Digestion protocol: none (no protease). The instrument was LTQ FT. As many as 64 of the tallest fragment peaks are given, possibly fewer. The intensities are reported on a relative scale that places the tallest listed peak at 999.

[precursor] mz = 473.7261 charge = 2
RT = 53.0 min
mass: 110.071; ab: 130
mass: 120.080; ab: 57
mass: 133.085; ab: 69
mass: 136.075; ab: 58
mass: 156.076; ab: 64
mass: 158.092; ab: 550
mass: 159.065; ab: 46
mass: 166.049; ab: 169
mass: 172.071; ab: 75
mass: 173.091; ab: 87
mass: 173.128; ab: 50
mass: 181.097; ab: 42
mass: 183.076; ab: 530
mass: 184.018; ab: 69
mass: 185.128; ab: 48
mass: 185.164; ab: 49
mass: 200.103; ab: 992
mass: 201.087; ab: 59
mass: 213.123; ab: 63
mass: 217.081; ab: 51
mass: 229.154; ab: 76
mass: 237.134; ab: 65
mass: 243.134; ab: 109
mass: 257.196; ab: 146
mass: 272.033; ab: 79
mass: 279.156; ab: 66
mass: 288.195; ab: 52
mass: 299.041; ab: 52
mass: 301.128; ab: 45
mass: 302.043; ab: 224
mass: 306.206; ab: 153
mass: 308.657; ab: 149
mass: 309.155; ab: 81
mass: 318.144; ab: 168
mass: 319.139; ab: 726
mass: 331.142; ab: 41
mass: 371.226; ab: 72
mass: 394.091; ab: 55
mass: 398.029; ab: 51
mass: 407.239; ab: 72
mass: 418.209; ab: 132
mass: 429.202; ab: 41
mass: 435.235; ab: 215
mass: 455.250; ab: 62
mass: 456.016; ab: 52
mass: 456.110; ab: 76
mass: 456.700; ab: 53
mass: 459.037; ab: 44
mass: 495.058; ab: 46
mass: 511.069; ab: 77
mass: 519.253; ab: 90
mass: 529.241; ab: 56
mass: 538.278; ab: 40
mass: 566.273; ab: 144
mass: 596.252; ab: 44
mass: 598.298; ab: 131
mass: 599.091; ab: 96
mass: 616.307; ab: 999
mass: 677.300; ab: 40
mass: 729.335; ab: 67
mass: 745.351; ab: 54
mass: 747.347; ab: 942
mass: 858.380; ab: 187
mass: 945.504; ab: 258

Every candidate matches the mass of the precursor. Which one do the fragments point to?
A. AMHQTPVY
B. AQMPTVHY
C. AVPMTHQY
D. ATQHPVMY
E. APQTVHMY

B. Looking at matched b and y ions, we get 0 for A, 9 for B, 0 for C, 1 for D and 0 for E.

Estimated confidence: confident
Peak identities: {"319.14": "y2", "418.21": "y3", "519.25": "y4", "616.31": "y5", "308.66": "y5^2", "747.35": "y6", "200.10": "b2", "331.14": "b3", "529.24": "b5", "301.13": "y2-18", "598.30": "y5-18", "729.34": "y6-18", "858.38": "y7-17", "429.20": "y7-18^2", "183.08": "b2-17", "237.13": "internal VH", "435.24": "internal PTVH", "110.07": "imm. H", "136.08": "imm. Y"}